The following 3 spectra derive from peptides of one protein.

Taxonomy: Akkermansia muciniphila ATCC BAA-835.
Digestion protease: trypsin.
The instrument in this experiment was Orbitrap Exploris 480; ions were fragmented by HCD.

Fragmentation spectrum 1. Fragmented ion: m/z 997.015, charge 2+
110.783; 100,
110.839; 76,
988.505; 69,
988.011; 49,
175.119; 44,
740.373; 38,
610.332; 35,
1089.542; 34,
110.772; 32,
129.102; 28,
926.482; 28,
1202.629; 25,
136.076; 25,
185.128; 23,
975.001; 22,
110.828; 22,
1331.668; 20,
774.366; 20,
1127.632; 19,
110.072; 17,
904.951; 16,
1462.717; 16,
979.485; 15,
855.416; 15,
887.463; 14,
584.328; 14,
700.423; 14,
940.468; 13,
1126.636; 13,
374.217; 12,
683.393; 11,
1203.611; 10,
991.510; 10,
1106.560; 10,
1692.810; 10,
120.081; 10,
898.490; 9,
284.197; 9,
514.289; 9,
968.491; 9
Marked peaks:
175.119 → y1 +R
374.217 → y3 +QA
700.423 → y6 +VAR
1106.560 → y9 +YNE
610.332 → y10(2+) +L
740.373 → y12(2+) +ME
855.416 → y14(2+) +TE
904.951 → y15(2+) +V
940.468 → y16(2+) +A
185.128 → b2 +IA
284.197 → b3 +V
514.289 → b5 +TE
774.366 → b7 +ME
887.463 → b8 +L
584.328 → y5-17
683.393 → y6-17
926.482 → y8-17
1089.542 → y9-17
1202.629 → y10-17
1331.668 → y11-17
1462.717 → y12-17
1692.810 → y14-17
988.011 → precursor-18(2+)
988.505 → precursor-17(2+)
136.076 → Imm-Y
Putative peptide: IAVTEMELYNEVARQAR
Chance of being right: 0.99

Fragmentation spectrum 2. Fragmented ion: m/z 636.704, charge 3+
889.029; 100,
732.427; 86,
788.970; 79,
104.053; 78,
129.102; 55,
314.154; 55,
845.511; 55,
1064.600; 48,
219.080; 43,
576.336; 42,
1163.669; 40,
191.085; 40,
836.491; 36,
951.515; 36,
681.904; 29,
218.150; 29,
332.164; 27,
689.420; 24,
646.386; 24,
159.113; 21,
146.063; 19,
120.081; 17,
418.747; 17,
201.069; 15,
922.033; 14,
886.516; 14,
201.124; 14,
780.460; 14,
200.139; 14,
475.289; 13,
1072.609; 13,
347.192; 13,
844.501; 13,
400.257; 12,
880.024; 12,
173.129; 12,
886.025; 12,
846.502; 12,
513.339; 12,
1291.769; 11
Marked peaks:
218.150 → y2 +AK
347.192 → y3 +E
475.289 → y4 +K
576.336 → y5 +T
689.420 → y6 +L
836.491 → y7 +F
418.747 → y7(2+)
951.515 → y8 +D
1064.600 → y9 +L
1163.669 → y10 +V
1291.769 → y11 +K
646.386 → y11(2+)
681.904 → y12(2+) +A
732.427 → y13(2+) +T
788.970 → y14(2+) +L
845.511 → y15(2+) +L
889.029 → y16(2+) +S
219.080 → b2 +MS
332.164 → b3 +L
844.501 → b8
1072.609 → b10 +LD
129.102 → y1-18
200.139 → y2-18
201.124 → y2-17
780.460 → y14-17(2+)
880.024 → y16-18(2+)
201.069 → b2-18
314.154 → b3-18
191.085 → a2
400.257 → int TAKV
104.053 → Imm-M
120.081 → Imm-F
Putative peptide: MSLLTAKVLDFLTKEAK
Chance of being right: 0.99

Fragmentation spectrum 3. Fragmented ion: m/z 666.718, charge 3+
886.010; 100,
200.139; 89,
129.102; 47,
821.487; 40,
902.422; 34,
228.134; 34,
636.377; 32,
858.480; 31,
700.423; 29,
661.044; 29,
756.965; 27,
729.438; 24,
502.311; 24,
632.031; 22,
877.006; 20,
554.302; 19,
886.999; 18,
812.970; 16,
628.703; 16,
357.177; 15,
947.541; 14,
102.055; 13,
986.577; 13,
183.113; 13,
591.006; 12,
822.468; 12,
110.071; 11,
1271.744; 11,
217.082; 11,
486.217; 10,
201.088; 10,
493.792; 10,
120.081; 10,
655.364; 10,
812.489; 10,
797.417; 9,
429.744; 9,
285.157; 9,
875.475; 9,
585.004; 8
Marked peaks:
502.311 → y4
729.438 → y6 +NL
858.480 → y7 +E
429.744 → y7(2+)
986.577 → y8 +K
493.792 → y8(2+)
1271.744 → y11 +TAL
636.377 → y11(2+)
700.423 → y12(2+) +K
756.965 → y13(2+) +L
821.487 → y14(2+) +E
886.010 → y15(2+) +E
591.006 → y15(3+)
628.703 → y16(3+) +L
228.134 → b2 +NL
357.177 → b3 +E
486.217 → b4 +E
129.102 → y1-18
812.489 → y14-18(2+)
812.970 → y14-17(2+)
877.006 → y15-18(2+)
200.139 → a2
661.044 → precursor-17(3+)
102.055 → Imm-E
Putative peptide: NLEELKTALKENLAQRK
Chance of being right: 0.99

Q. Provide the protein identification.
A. Trigger factor (tig, B2UQZ3).

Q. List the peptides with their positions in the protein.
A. NLEELKTALKENLAQRK (270-286), IAVTEMELYNEVARQAR (374-390), MSLLTAKVLDFLTKEAK (414-430).

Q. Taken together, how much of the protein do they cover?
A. 51 of 436 residues covered (12%).